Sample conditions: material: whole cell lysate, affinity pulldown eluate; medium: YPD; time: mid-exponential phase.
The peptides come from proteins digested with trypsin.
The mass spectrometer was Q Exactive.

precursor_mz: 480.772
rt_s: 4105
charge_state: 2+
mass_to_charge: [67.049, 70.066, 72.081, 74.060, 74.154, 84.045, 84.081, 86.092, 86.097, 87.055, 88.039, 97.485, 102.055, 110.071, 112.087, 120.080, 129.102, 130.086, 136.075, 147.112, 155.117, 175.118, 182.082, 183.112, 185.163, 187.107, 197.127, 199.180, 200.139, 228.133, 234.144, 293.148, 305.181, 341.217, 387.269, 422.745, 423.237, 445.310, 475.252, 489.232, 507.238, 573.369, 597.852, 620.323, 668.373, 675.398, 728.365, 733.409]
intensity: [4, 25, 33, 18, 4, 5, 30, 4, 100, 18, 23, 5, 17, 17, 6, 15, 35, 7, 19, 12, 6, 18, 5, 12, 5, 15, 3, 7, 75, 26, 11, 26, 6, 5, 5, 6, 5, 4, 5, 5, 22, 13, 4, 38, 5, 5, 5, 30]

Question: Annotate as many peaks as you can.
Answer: y1 147.112, y2 234.144, y3 305.181, y5 507.238, y6 620.323, y7 733.409, b2 228.133, b3 341.217, y1-H2O 129.102, y1-NH3 130.086, y5-H2O 489.232, a1 87.055, a2 200.139, K-NH3 immonium 84.081, L/I immonium 86.097, D immonium 88.039

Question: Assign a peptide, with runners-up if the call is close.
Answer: NLILSDASK - secure